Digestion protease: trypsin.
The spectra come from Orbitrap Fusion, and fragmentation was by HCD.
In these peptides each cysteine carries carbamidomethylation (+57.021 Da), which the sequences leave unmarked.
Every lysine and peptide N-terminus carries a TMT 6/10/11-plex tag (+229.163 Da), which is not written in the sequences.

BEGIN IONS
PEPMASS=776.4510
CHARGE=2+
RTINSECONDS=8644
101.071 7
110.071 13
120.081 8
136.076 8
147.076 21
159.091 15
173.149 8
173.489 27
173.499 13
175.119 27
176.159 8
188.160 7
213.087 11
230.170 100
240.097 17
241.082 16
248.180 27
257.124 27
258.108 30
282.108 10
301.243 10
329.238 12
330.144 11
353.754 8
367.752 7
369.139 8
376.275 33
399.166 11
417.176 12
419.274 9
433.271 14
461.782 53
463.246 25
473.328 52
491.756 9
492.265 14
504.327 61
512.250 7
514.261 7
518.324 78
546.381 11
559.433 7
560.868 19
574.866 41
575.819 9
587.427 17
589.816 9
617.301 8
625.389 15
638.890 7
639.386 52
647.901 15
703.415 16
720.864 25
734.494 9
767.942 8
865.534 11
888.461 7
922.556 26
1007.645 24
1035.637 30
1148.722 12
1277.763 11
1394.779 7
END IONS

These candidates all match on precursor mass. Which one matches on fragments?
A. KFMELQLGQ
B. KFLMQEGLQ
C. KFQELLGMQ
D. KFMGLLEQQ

D, which is KFMGLLEQQ. The matched b and y ions number 5 for A, 4 for B, 4 for C and 13 for D.

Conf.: 99%
Labelled peaks:
230.170  tag ion
518.324  b5^2
461.782  b4^2
639.386  b7^2
574.866  b6^2
1035.637  b5
258.108  y2-NH3
257.124  y2-H2O
922.556  b4
1007.645  a5
147.076  y1
587.427  b1
703.415  b8^2
1148.722  b6
1277.763  b7
865.534  b3
734.494  b2
120.081  imm F
767.942  precursor-NH3^2
101.071  imm Q
559.433  a1